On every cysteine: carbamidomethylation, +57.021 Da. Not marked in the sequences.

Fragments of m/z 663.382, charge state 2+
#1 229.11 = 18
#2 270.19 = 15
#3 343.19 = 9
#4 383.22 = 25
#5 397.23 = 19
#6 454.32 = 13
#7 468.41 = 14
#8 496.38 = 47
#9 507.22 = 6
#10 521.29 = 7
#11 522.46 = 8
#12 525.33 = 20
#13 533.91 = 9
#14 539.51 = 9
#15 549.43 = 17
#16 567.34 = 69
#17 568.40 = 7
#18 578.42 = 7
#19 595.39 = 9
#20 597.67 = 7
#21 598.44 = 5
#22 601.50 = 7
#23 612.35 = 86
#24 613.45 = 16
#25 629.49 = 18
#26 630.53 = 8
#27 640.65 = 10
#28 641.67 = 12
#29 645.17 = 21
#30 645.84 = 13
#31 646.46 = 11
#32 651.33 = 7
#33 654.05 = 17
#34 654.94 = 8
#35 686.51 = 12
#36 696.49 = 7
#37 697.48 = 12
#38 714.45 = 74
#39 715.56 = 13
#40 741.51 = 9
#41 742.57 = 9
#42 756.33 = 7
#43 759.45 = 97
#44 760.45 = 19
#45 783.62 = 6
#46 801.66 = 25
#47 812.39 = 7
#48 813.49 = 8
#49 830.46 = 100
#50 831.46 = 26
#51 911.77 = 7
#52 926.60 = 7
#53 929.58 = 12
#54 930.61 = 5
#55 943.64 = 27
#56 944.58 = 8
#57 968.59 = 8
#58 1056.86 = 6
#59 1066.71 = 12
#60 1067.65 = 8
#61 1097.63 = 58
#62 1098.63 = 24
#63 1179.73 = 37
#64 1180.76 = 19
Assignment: GLVLIAFSQHLQ
Match probability: 99%
Lower-ranked matches: none found
Modifications: none | Elemental formula: C62H100N16O16 | Calculated monoisotopic mass: 1324.7503 Da | Matched intensity: 71% | Cleavages seen: 10 of 11 | Measured neutral mass: 1324.749 Da | Specificity: one end was not made by the enzyme
Ions assigned: b3 270.19, b4 383.22, y3 397.23, a5 468.41, b5 496.38, y4-H2O 507.22, y4 525.33, b10++ 533.91, b6-H2O 549.43, b6 567.34, b6 M+1 568.40, y10++ 578.42, y5-NH3 595.39, y5 612.35, y5 M+1 613.45, a7 686.51, b7-H2O 696.49, b7 714.45, b7 M+1 715.56, y6 759.45, y6 M+1 760.45, b8-H2O 783.62, b8 801.66, y7-H2O 812.39, y7 830.46, y7 M+1 831.46, y8-NH3 926.60, b9 929.58, b9 M+1 930.61, y8 943.64, y8 M+1 944.58, b10 1066.71, b10 M+1 1067.65, b11 1179.73, b11 M+1 1180.76

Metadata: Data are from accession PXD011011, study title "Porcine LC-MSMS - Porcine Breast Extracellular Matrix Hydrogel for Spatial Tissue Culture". The sample material stems from Sus scrofa domesticus. The sample: material: decellularized breast fatty tissue extracellular matrix. The protein sample was treated with trypsin for digestion. What were the spectra measured on? LTQ Orbitrap Elite. The fragment scans are low resolution (about ±0.5 m/z).